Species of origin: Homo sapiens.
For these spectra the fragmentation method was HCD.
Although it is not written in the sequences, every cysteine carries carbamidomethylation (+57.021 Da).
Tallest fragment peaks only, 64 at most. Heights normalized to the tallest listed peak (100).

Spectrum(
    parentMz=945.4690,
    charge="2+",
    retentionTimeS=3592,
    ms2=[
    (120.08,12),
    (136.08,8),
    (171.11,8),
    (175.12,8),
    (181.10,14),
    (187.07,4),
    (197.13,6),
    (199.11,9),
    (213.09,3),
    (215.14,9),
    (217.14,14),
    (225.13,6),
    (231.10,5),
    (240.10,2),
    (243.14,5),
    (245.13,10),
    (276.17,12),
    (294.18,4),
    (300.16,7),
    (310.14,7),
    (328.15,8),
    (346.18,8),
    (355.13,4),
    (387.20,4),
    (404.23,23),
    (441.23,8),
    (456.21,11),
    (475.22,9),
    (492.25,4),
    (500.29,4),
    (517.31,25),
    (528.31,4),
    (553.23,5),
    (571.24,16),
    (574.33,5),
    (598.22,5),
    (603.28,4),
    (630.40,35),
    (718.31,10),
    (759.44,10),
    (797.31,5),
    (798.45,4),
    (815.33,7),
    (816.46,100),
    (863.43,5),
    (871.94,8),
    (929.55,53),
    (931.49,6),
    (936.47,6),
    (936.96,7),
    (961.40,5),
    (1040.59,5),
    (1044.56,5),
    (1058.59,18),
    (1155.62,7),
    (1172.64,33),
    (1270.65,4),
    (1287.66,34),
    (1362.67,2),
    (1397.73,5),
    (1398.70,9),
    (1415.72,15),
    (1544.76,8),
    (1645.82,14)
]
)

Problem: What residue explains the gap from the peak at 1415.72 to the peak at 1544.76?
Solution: The separation is 129.04, consistent with glutamate (E) at residue mass 129.04.

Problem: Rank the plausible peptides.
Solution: FPTEQDNEIGELLQTR, probability 99%

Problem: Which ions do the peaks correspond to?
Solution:
| m/z | ion |
|---|---|
| 120.08 | Imm-F |
| 171.11 | int. IG |
| 175.12 | y(1) |
| 181.10 | int. PT-H2O |
| 187.07 | int. GE |
| 199.11 | int. PT |
| 213.09 | int. TE-H2O |
| 215.14 | int. EI-CO |
| 217.14 | a(2) |
| 225.13 | int. EI-H2O |
| 231.10 | int. TE |
| 243.14 | int. EI |
| 245.13 | b(2) |
| 276.17 | y(2) |
| 300.16 | int. EIG |
| 328.15 | int. PTE |
| 346.18 | b(3) |
| 387.20 | y(3)-NH3 |
| 404.23 | y(3) |
| 456.21 | int. PTEQ |
| 475.22 | b(4) |
| 500.29 | y(4)-NH3 |
| 517.31 | y(4) |
| 571.24 | int. PTEQD |
| 603.28 | b(5) |
| 630.40 | y(5) |
| 718.31 | b(6) |
| 759.44 | y(6) |
| 798.45 | y(7)-H2O |
| 815.33 | b(7)-NH3 |
| 816.46 | y(7) |
| 863.43 | y(15)-NH3 2+ |
| 871.94 | y(15) 2+ |
| 929.55 | y(8) |
| 936.47 | precursor-H2O 2+ |
| 936.96 | precursor-NH3 2+ |
| 961.40 | b(8) |
| 1040.59 | y(9)-H2O |
| 1058.59 | y(9) |
| 1155.62 | y(10)-NH3 |
| 1172.64 | y(10) |
| 1287.66 | y(11) |
| 1398.70 | y(12)-NH3 |
| 1415.72 | y(12) |
| 1544.76 | y(13) |
| 1645.82 | y(14) |

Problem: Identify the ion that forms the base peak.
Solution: m/z 816.46 is due to y(7), that is, the last 7 residues (GELLQTR), charge 1+.

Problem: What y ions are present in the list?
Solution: y1, y2, y3, y4, y5, y6, y7, y8, y9, y10, y11, y12, y13, y14 and y15.

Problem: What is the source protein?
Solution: Adenylosuccinate synthetase isozyme 2 (ADSS2, P30520), residues 309 to 324.